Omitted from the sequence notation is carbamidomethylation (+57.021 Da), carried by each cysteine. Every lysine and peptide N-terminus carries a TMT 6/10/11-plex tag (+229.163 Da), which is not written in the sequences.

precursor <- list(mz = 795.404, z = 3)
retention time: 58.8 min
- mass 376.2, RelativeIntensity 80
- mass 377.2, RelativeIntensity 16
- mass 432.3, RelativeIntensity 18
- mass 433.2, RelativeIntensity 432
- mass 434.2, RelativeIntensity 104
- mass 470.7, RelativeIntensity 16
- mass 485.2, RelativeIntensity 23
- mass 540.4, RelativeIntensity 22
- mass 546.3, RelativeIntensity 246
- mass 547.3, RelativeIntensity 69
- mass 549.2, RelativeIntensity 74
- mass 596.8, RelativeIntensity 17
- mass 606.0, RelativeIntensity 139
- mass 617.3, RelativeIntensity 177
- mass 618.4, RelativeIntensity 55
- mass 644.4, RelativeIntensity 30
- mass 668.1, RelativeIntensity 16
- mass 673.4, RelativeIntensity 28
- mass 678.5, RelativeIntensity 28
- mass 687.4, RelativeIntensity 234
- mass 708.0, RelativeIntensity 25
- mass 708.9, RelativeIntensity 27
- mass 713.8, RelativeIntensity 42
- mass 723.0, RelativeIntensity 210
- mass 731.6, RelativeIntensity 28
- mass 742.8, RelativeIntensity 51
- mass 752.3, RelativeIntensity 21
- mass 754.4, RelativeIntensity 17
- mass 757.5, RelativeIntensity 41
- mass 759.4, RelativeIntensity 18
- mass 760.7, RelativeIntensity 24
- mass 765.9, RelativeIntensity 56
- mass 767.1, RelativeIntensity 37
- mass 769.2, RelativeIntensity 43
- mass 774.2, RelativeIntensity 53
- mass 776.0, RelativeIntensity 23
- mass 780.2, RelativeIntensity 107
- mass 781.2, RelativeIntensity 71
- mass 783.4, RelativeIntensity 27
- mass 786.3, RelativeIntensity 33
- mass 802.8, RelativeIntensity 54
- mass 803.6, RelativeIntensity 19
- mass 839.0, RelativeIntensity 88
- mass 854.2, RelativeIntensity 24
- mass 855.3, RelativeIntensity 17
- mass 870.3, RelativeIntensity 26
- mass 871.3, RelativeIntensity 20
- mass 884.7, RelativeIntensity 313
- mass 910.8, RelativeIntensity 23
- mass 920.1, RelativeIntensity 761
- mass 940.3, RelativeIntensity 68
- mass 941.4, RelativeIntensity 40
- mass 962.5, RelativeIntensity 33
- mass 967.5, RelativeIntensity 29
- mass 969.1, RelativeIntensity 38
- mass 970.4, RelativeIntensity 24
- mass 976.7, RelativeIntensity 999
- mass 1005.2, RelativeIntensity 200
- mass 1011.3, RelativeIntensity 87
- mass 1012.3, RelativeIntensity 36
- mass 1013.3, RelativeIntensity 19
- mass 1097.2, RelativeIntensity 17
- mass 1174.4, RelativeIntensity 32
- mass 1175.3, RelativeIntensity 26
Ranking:
* DHADVSN[Deamidated]QLYACYAIGK, fairly high, 90%
Modified residues: deamidation on N7
Formula: C99[13C]8H164N24[15N]2O33S
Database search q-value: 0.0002
Protein match: V-type proton ATPase subunit B, brain isoform (Atp6v1b2, P62814)
Protein positions: 414-430
Protein's organism: Mus musculus
Labelled peaks:
  376.2 y1
  377.2 y1+i
  433.2 y2
  434.2 y2+i
  546.3 y3
  547.3 y3+i
  549.2 b8^2
  606.0 b9^2
  617.3 y4
  618.4 y4+i
  644.4 y9^2
  687.4 b10^2
  723.0 b11^2
  765.9 y11^2
  780.2 y5
  802.8 b12^2
  854.2 b6
  855.3 b6+i
  884.7 b13^2
  920.1 b14^2
  940.3 y6
  941.4 y6+i
  976.7 b15^2
  1005.2 b16^2
  1011.3 y7 or y16-H2O^2

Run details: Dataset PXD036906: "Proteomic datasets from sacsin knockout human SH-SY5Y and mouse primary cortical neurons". This sample is of Mus musculus origin. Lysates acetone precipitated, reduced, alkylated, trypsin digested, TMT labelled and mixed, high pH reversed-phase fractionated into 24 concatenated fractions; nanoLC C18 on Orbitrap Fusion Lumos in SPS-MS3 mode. The peptides result from digestion with trypsin. The method of fragmentation was CID. The fragment scans are low resolution (about ±0.5 m/z).